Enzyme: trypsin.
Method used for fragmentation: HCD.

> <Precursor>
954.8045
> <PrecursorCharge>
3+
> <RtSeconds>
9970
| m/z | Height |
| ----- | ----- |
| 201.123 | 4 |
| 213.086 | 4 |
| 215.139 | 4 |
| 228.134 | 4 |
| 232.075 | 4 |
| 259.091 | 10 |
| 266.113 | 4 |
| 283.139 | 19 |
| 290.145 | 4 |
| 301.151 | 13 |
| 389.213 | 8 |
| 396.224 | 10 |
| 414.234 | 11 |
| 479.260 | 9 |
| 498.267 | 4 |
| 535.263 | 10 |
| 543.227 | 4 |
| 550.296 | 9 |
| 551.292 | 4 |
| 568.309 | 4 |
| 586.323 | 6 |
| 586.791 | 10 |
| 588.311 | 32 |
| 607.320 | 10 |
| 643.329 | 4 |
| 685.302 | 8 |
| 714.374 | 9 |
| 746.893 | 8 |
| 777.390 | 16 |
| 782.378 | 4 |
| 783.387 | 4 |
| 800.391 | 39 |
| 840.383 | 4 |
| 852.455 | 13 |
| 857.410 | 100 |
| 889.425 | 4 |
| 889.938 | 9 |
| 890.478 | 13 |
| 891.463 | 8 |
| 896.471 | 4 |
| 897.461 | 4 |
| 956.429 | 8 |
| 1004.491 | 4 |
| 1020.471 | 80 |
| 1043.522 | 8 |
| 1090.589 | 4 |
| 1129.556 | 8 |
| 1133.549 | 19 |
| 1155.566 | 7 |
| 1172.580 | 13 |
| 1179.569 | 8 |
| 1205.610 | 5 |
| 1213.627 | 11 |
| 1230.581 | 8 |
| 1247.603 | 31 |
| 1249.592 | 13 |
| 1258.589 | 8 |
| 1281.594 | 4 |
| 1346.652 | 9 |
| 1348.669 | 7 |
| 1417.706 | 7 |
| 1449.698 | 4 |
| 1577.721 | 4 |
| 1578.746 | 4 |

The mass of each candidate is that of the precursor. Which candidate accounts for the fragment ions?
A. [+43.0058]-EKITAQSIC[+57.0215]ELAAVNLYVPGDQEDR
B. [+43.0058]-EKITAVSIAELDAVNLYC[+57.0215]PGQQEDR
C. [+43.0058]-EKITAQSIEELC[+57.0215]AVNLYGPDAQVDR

C, that is, [+43.0058]-EKITAQSIEELC[+57.0215]AVNLYGPDAQVDR. Totals of matched b and y ions: 5 for A, 5 for B and 19 for C.

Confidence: confident
Peak assignments: 290.145 (y2), 389.213 (y3), 588.311 (y5), 800.391 (y7), 857.410 (y8), 1020.471 (y9), 1133.549 (y10), 1247.603 (y11), 1346.652 (y12), 1417.706 (y13), 1577.721 (y14), 301.151 (b2), 414.234 (b3), 586.323 (b5), 714.374 (b6), 1043.522 (b9), 1172.580 (b10), 586.791 (b10++), 643.329 (b11++), 782.378 (y7-H2O), 840.383 (y8-NH3), 1230.581 (y11-NH3), 283.139 (b2-H2O), 396.224 (b3-H2O), 568.309 (b5-H2O), 783.387 (b7-H2O), 896.471 (b8-H2O), 897.461 (b8-NH3), 1155.566 (b10-NH3), 1129.556 (b20-NH3++), 201.123 (int. SI), 213.086 (int. PD), 215.139 (int. IT), 228.134 (int. NL), 232.075 (int. C[+57.0215]A), 259.091 (int. EE)